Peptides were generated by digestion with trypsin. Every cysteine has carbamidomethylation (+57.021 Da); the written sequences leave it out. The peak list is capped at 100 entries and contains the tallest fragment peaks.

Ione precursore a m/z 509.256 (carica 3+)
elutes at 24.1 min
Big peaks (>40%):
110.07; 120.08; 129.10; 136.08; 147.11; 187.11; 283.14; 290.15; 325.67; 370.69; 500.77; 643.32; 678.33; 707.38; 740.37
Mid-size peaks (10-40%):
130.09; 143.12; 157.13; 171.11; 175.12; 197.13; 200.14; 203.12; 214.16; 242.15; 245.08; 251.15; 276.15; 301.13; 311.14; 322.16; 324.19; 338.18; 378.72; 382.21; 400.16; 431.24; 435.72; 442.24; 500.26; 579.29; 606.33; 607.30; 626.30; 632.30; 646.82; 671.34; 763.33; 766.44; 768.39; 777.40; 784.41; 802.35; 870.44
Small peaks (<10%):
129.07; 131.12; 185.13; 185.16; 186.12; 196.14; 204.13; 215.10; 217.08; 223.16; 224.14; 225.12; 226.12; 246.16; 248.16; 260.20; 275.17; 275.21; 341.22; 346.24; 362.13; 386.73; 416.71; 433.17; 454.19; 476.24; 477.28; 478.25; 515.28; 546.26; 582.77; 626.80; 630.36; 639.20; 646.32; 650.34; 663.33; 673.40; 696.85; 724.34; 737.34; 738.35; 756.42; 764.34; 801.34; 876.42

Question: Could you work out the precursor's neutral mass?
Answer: Computed: 1524.746 Da. Method: (m/z − 1.00728) × 3.

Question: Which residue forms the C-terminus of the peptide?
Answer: Lysine, written K.

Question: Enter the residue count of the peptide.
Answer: It contains 15 residues.

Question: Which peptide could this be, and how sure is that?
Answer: RGEVHALMGENGAGK, 99%

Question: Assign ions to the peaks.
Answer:
129.10,y1-H2O
290.15,b5++
187.11,y2-NH3
110.07,imm. H
325.67,b6++
147.11,y1
130.09,y1-NH3
632.30,y7
442.24,b4
763.33,y8
382.21,b7++
579.29,b5
626.30,b12++
476.24,b9++
876.42,y9
204.13,y2
650.34,b6
275.17,y3
186.12,y2-H2O
Apparently also in the isolation window: QLVAEETTK (2+), giving b2 242.15, y2 248.16, b3 341.22, y5 607.30, y6 678.33, y7 777.40